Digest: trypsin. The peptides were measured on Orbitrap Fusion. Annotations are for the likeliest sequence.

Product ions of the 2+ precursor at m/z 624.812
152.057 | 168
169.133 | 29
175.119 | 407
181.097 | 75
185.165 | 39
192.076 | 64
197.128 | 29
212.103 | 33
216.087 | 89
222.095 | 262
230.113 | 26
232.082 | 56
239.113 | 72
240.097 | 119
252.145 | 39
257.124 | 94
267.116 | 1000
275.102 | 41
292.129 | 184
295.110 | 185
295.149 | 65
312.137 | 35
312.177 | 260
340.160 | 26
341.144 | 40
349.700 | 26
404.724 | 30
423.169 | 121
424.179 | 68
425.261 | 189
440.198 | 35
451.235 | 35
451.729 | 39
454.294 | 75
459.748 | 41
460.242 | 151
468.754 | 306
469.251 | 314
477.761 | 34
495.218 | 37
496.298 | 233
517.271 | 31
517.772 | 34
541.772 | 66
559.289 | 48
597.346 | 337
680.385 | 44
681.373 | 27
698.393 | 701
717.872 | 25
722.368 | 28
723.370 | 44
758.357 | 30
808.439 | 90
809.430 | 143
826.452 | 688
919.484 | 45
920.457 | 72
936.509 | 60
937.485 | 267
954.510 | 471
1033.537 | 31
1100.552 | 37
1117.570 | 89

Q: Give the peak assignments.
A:
- 175.119: y1
- 312.177: y2
- 425.261: y3
- 496.298: y4
- 597.346: y5
- 698.393: y6
- 349.700: y6++
- 826.452: y7
- 954.510: y8
- 477.761: y8++
- 1117.570: y9
- 559.289: y9++
- 295.110: b2
- 423.169: b3
- 295.149: y2-NH3
- 680.385: y6-H2O
- 681.373: y6-NH3
- 808.439: y7-H2O
- 809.430: y7-NH3
- 404.724: y7-H2O++
- 937.485: y8-NH3
- 468.754: y8-H2O++
- 1100.552: y9-NH3
- 267.116: a2
- 212.103: int QT-H2O
- 230.113: int QT
- 257.124: int QQ
- 292.129: int YQ
- 469.251: y8-H2O++ isotope

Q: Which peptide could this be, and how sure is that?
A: MYQQTTALHR
Estimated confidence: 0.99

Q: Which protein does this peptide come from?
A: Transcriptional regulator, GntR family (SPO2543, Q5LQE7, Ruegeria pomeroyi), residues 1 to 10.

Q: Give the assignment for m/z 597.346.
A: Ion: y5. m/z: 597.346. Corresponds to the last 5 residues (TALHR), charge 1+.

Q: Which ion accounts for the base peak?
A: The ion observed at m/z 267.116 is a2. It represents the first 2 residues (MY), charge 1+, minus CO.

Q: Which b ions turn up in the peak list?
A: b2 and b3.